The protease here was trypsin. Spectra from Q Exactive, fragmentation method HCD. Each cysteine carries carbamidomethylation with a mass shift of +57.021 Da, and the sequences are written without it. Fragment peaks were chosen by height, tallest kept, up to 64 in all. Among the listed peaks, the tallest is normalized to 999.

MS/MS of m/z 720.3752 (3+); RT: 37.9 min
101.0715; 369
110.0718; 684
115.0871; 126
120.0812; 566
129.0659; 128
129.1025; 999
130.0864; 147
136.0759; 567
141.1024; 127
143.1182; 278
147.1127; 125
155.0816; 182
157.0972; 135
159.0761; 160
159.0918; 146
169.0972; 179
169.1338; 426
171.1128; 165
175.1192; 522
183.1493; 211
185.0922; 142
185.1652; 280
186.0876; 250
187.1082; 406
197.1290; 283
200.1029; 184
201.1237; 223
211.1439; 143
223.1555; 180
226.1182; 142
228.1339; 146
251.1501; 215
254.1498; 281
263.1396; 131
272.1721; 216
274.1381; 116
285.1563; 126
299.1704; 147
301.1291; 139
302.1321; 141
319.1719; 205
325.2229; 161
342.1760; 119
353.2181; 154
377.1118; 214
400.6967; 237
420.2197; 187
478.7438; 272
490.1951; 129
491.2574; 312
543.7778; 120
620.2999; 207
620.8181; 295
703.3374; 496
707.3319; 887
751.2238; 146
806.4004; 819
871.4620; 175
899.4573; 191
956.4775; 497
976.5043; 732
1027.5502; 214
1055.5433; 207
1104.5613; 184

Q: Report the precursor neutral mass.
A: (m/z − 1.00728) × 3 = 2158.104 Da.

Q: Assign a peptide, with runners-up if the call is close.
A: GSRTETAPVGVQGIVSEATGSR (secure, 99%)

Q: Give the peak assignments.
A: 101.0715 (immonium Q), 175.1192 (y1), 254.1498 (int(PVG)), 285.1563 (int(GVQ)), 299.1704 (int(QGI)), 302.1321 (int(ETA)), 319.1719 (y3), 342.1760 (int(GVQG)), 353.2181 (int(PVGV)), 400.6967 (b8^2), 420.2197 (y4), 478.7438 (b10^2), 491.2574 (y5), 543.7778 (y11-H2O^2), 620.2999 (y6), 620.8181 (b13^2), 703.3374 (b7), 707.3319 (y7), 806.4004 (y8), 871.4620 (a9), 899.4573 (b9), 956.4775 (b10), 976.5043 (y10), 1027.5502 (a11), 1055.5433 (b11), 1104.5613 (y11)

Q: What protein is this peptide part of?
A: SH3_10 domain-containing protein (A0A1I8HNL6), residues 1536 to 1557.

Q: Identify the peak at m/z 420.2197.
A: Ion y4 is the peak at m/z 420.2197: the last 4 residues (TGSR), charge 1+.

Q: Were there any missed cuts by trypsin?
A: Number missed: 1, directly after R3.